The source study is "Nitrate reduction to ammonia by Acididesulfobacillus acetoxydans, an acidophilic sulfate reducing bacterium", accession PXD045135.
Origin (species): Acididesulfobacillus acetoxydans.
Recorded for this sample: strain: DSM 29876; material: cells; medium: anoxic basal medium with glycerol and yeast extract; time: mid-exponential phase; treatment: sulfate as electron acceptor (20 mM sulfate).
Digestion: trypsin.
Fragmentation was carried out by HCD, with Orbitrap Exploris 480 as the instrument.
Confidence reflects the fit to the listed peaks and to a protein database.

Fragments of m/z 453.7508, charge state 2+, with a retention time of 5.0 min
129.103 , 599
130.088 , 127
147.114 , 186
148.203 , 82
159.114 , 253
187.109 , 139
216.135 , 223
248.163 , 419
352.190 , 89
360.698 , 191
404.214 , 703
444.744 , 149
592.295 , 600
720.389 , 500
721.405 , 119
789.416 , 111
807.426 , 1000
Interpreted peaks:
* 129.103 = y1-18
* 130.088 = y1-17
* 147.114 = y1
* 159.114 = a2
* 187.109 = b2
* 216.135 = internal SK
* 248.163 = y2
* 352.190 = y6-17^2
* 360.698 = y6^2
* 404.214 = y7^2
* 444.744 = prec-18^2
* 592.295 = y5
* 720.389 = y6
* 789.416 = y7-18
* 807.426 = y7
Likeliest peptide: VSKNTETK
Match probability: 99%
PTMs: none
Error: +5.8 ppm
Backbone bonds with an ion: 5 of 7
Taxon: Acididesulfobacillus acetoxydans
Observed mass: 905.487 Da
Residues the ladder does not order: N4-E6